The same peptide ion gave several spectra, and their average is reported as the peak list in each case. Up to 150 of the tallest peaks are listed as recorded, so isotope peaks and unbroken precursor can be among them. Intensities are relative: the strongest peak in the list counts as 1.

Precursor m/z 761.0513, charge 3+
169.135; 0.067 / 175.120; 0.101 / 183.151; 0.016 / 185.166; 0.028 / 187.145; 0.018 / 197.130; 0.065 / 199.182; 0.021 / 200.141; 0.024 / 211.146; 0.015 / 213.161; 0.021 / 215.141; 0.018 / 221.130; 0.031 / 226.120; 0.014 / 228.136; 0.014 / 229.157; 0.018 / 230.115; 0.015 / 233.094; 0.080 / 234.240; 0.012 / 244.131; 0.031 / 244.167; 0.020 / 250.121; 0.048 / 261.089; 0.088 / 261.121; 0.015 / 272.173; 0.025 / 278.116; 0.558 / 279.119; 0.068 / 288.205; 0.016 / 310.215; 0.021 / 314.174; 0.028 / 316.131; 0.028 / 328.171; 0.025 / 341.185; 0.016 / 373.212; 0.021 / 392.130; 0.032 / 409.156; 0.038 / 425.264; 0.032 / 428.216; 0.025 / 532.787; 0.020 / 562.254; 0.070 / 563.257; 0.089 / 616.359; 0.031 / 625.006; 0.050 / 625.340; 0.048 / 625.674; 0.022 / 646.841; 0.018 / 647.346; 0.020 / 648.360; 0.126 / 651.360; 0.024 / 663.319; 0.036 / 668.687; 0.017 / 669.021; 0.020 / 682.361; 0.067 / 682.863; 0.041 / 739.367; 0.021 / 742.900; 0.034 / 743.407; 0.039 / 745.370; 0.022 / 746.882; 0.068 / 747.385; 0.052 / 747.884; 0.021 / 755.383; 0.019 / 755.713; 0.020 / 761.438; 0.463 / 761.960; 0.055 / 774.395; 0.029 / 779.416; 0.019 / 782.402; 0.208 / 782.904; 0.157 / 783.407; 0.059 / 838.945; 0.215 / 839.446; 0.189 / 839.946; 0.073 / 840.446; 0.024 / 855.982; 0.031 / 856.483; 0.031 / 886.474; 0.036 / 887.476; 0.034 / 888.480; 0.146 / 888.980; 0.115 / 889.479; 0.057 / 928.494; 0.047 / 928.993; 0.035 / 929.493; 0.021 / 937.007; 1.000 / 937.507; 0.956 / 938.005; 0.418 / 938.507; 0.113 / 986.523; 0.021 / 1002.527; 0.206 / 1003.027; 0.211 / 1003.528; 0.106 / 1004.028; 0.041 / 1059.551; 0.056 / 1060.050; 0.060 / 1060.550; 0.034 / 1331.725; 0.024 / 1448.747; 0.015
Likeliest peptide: YNMPVIAEAVEREQPEHLR
Chance of being right: 0.99
Mods: none
Bond coverage: 15 of 18
Residues the ladder does not order: V10-E11, R12-E13, P15-E16
Labelled peaks: internal-PV-CO at 169.135, y1 at 175.120, internal-VI-CO at 185.166, internal-PV at 197.130, internal-VI at 213.161, internal-QP at 226.120, a2 at 250.121, b2-NH3 at 261.089, b2 at 278.116, b2 isotope at 279.119, y2 at 288.205, internal-PVI at 310.215, internal-IAE at 314.174, internal-MPV at 328.171, b3-NH3 at 392.130, b3 at 409.156, y3 at 425.264, y8^2 at 532.787, y16^3 at 625.006, y16^3 isotope at 625.340, y16^3 2nd isotope at 625.674, y10^2 at 646.841, y10^2 isotope at 647.346, y5 at 651.360, y17^3 at 668.687, y17^3 isotope at 669.021, y11^2 at 682.361, y11^2 isotope at 682.863, y12^2 at 746.882, y12^2 isotope at 747.385, y12^2 2nd isotope at 747.884, parent-NH3^3 at 755.383, parent-NH3^3 isotope at 755.713, y6 at 779.416, y13^2 at 782.402, y13^2 isotope at 782.904, y13^2 2nd isotope at 783.407, y14^2 at 838.945, y14^2 isotope at 839.446, y14^2 2nd isotope at 839.946, y14^2 3rd isotope at 840.446, y15^2 at 888.480, y15^2 isotope at 888.980, y15^2 2nd isotope at 889.479, y16-NH3^2 at 928.494, y16-NH3^2 isotope at 928.993, y16-NH3^2 2nd isotope at 929.493, y16^2 at 937.007, y16^2 isotope at 937.507, y16^2 2nd isotope at 938.005, y16^2 3rd isotope at 938.507, y17^2 at 1002.527, y17^2 isotope at 1003.027, y17^2 2nd isotope at 1003.528, y17^2 3rd isotope at 1004.028, y18^2 at 1059.551, y18^2 isotope at 1060.050, y18^2 2nd isotope at 1060.550

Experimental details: Sample species: Escherichia coli. Peptides were fragmented with HCD.